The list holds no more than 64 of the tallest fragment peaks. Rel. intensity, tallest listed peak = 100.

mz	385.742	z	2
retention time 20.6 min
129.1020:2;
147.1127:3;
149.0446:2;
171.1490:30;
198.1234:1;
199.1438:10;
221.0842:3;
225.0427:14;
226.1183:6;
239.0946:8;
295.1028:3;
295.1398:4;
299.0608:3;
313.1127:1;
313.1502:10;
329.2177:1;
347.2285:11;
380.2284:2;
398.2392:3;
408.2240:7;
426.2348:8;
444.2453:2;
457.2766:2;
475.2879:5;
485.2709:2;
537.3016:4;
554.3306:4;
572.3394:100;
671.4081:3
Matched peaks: 129.1020 y1-18; 147.1127 y1; 171.1490 a2; 198.1234 internal-PQ-28; 199.1438 b2; 226.1183 internal-PQ; 295.1398 internal-PQS-18; 313.1502 internal-PQS; 329.2177 y3-18; 347.2285 y3; 426.2348 internal-PQSI; 457.2766 y4-18; 475.2879 y4; 554.3306 y5-18; 572.3394 y5; 671.4081 y6
Likeliest peptide: VVPQSIK 99%
Elemental formula: C35H63N9O10
Theoretical neutral mass: 769.4698 Da
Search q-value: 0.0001
Precursor neutral mass: 769.469 Da
Residues the ladder does not order: S5-I6

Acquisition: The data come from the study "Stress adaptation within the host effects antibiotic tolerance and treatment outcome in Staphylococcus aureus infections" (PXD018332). The sample material stems from Staphylococcus aureus. Insoluble protein fraction digested with trypsin by microwave-assisted digestion (60°C, 30 min), dried, dissolved in 0.1% formic acid; nanoAcquity UPLC coupled to Q Exactive, HCD fragmentation. Experimental condition: extract: insoluble protein fraction, trypsin digest. Enzyme: trypsin. Instrument of acquisition: Q Exactive.